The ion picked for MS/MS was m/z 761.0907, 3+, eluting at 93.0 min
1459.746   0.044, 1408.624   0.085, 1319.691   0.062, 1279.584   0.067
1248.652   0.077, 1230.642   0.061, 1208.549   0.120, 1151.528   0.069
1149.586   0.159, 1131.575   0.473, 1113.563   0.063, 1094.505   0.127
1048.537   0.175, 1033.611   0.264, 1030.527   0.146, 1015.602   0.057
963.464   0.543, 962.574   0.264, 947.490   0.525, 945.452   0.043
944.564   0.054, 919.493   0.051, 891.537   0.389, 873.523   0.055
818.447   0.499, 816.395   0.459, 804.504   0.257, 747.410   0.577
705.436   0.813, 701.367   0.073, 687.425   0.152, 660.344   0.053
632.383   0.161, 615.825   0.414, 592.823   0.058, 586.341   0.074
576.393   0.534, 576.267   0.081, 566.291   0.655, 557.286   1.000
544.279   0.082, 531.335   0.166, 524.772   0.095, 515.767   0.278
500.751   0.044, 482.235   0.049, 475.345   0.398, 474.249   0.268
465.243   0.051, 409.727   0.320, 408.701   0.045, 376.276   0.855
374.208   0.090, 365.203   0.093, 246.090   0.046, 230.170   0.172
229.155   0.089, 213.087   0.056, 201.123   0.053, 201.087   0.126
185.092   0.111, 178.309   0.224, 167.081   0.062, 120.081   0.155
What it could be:
  [+229.1629]-STLTDAETTVAASVETVK[+229.1629], near certain, 99%
PTMs: a TMT 6/10/11-plex tag on the N-terminus and a TMT 6/10/11-plex tag on K18
Chemical formula: C92[13C]8H171N21[15N]2O36
Calculated monoisotopic mass: 2280.2466 Da
Mass error: +1.6 ppm
Share of listed intensity explained: 55%
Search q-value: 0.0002
Neutral mass: 2280.250 Da
Residues whose order the peaks leave open: S1-L3
Fragment ions:
1459.746   0.044 "b13-H2O", 1408.624   0.085 "unknown", 1319.691   0.062 "b11", 1279.584   0.067 "unknown"
1248.652   0.077 "b10", 1230.642   0.061 "b10-H2O", 1208.549   0.120 "unknown", 1151.528   0.069 "unknown"
1149.586   0.159 "b9", 1131.575   0.473 "b9-H2O", 1113.563   0.063 "unknown", 1094.505   0.127 "unknown"
1048.537   0.175 "b8", 1033.611   0.264 "y8", 1030.527   0.146 "b8-H2O", 1015.602   0.057 "y8-H2O"
963.464   0.543 "unknown", 962.574   0.264 "y7", 947.490   0.525 "b7", 945.452   0.043 "unknown"
944.564   0.054 "y7-H2O", 919.493   0.051 "a7", 891.537   0.389 "y6", 873.523   0.055 "y6-H2O"
818.447   0.499 "b6", 816.395   0.459 "unknown", 804.504   0.257 "y5", 747.410   0.577 "b5"
705.436   0.813 "y4", 701.367   0.073 "unknown", 687.425   0.152 "y4-H2O", 660.344   0.053 "unknown"
632.383   0.161 "b4", 615.825   0.414 "unknown", 592.823   0.058 "unknown", 586.341   0.074 "unknown"
576.393   0.534 "y3", 576.267   0.081 "unknown", 566.291   0.655 "unknown", 557.286   1.000 "unknown"
544.279   0.082 "unknown", 531.335   0.166 "b3", 524.772   0.095 "unknown", 515.767   0.278 "unknown"
500.751   0.044 "unknown", 482.235   0.049 "unknown", 475.345   0.398 "y2", 474.249   0.268 "unknown"
465.243   0.051 "unknown", 409.727   0.320 "unknown", 408.701   0.045 "unknown", 376.276   0.855 "y1"
374.208   0.090 "unknown", 365.203   0.093 "unknown", 246.090   0.046 "unknown", 230.170   0.172 "cleaved tag"
229.155   0.089 "unknown", 213.087   0.056 "unknown", 201.123   0.053 "internal TV", 201.087   0.126 "internal AE"
185.092   0.111 "unknown", 178.309   0.224 "unknown", 167.081   0.062 "unknown", 120.081   0.155 "unknown"

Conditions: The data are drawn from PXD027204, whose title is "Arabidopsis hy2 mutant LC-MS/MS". The sample comes from Arabidopsis thaliana. Sample conditions: strain: Col-4; material: seedlings; genotype: wild type; medium: half-strength Murashige and Skoog, 1% sucrose, agar; fraction: 5. Digestion protease: trypsin. Spectra were recorded on Orbitrap Fusion Lumos using HCD fragmentation.